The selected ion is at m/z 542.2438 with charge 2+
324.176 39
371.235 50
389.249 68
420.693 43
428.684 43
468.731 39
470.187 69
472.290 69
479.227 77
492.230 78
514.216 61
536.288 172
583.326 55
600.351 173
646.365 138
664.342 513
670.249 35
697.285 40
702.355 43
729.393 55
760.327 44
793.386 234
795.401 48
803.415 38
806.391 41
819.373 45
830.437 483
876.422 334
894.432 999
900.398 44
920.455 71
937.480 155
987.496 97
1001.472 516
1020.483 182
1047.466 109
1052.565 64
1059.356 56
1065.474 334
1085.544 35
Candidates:
  [+42.0106]-M[+15.9949]TEQM[+15.9949]TLR [0.99]
Modified residues: acetylation on the N-terminus, oxidation on M1 and oxidation on M5
Elemental formula: C42H74N12O17S2
Precursor error: -0.5 ppm
Explained intensity: 50%
Bond coverage: 5 of 7
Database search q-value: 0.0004
Organism: Homo sapiens
Precursor neutral mass: 1082.473 Da
Order not shown by the fragments: T6-R8
Peak assignments: y3-18 (371.235) | y3 (389.249) | y4-64 (472.290) | y4 (536.288) | y5 (664.342) | y6 (793.386) | y7-64 (830.437) | y7-18 (876.422) | y7 (894.432)

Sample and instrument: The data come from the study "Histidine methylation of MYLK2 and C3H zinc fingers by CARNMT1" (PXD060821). Organisms in this study: Caenorhabditis elegans and Homo sapiens. Acetone-precipitated or gel-excised proteins, reduced/alkylated, trypsin or Lys-C digested, ZipTip C18 cleanup; nanoElute C18 Aurora column, 30 min gradient, timsTOF Pro DDA top 10. Conditions of this sample: strain: Flp-In T-REx 293 (HEK293-derived). Digest: trypsin. Mass spectrometer: timsTOF Pro.